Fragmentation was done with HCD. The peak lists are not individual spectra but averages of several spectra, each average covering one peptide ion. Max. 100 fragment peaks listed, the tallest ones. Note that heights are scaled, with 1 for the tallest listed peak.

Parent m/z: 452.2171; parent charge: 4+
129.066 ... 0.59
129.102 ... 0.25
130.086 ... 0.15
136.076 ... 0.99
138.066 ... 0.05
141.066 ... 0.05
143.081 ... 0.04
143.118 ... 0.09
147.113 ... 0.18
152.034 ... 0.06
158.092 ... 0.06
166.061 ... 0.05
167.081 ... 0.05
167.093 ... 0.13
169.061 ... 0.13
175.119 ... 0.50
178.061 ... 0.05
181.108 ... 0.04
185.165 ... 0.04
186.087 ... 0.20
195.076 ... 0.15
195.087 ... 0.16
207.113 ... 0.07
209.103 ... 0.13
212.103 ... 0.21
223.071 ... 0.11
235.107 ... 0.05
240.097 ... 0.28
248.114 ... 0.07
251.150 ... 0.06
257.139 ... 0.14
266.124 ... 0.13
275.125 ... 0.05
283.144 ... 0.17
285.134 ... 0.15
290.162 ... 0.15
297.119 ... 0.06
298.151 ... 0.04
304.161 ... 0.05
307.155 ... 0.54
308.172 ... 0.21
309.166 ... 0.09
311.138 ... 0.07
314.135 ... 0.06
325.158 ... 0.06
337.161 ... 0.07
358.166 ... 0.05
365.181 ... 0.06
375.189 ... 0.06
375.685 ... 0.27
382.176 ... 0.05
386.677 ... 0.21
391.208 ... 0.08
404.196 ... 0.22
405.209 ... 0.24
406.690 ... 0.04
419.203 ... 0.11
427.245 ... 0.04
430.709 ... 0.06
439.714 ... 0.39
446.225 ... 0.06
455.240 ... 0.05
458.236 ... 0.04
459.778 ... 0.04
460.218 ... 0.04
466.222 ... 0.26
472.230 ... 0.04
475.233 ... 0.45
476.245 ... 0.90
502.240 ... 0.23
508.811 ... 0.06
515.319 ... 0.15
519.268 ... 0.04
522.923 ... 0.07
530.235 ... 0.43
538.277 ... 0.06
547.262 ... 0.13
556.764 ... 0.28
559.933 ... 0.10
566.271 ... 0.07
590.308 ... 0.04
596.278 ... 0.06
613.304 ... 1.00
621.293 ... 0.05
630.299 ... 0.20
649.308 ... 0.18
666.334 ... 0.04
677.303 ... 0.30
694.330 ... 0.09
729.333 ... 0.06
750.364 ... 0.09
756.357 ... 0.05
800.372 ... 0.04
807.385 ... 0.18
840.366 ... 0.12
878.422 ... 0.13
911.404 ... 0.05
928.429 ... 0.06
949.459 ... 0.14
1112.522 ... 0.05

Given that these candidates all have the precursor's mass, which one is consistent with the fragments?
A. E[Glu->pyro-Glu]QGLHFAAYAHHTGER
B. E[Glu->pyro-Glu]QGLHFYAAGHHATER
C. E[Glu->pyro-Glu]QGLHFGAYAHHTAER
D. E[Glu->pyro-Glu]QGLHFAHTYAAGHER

Choose B, E[Glu->pyro-Glu]QGLHFYAAGHHATER. Matched fragment ions of the b and y series: 13 for A, 24 for B, 17 for C and 13 for D.

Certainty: almost certain
Explained peaks: AG internal = 129.066, imm Y = 136.076, AA internal = 143.081, y1-NH3 = 158.092, GH-CO internal = 167.093, y1 = 175.119, HA-CO internal = 181.108, QG internal = 186.087, GH internal = 195.087, YA-CO internal = 207.113, HA internal = 209.103, a2 = 212.103, b2-NH3 = 223.071, YA internal = 235.107, b2 = 240.097, LH internal = 251.150, HF-CO internal = 257.139, AGH internal = 266.124, HH internal = 275.125, FY-CO internal = 283.144, HF internal = 285.134, b3 = 297.119, y5-H2O++ = 298.151, y2 = 304.161, y5++ = 307.155, GLH internal = 308.172, FY internal = 311.138, AAGH internal = 337.161, y6++ = 375.685, FYA internal = 382.176, y7++ = 404.196, y3 = 405.209, y8-H2O++ = 430.709, y8++ = 439.714, GLHF internal = 455.240, y4-H2O = 458.236, y12+++ = 466.222, y9++ = 475.233, y4 = 476.245, a5 = 519.268, y14+++ = 522.923, b5-NH3 = 530.235, b5 = 547.262, y10++ = 556.764, y5-NH3 = 596.278, y5 = 613.304, y11-H2O++ = 621.293, y11++ = 630.299, a6 = 666.334, b6-NH3 = 677.303, b6 = 694.330, y6 = 750.364, y7 = 807.385, b7-NH3 = 840.366, y8 = 878.422, b8-NH3 = 911.404, b8 = 928.429, y9 = 949.459, y10 = 1112.522